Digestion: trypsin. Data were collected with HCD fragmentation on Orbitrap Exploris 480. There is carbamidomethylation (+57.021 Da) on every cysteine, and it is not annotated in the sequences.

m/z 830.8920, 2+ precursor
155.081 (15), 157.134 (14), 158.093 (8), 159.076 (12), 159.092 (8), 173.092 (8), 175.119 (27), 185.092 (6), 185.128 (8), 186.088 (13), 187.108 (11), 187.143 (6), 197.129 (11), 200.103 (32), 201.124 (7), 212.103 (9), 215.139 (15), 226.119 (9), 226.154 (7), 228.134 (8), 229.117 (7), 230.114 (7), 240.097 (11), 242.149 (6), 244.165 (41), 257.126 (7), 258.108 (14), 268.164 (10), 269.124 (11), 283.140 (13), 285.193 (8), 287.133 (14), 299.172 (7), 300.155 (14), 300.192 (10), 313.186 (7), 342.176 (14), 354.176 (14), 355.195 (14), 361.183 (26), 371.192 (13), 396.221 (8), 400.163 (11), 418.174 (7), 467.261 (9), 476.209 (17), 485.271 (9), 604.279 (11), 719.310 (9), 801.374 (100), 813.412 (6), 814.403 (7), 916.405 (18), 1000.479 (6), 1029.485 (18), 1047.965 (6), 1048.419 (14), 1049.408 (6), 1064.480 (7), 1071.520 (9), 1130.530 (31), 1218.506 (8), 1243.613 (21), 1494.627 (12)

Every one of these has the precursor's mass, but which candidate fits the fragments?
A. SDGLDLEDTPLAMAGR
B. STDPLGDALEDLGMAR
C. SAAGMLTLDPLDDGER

Answer: C

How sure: 99%
Fragment ions: 158.09 y1-NH3, 159.08 b2, 175.12 y1, 200.10 int. AAG, 212.10 b3-H2O, 230.11 b3, 269.12 b4-H2O, 287.13 b4, 361.18 y3, 400.16 b5-H2O, 418.17 b5, 476.21 y4, 801.37 y7, 916.41 y8, 1029.49 y9, 1130.53 y10, 1243.61 y11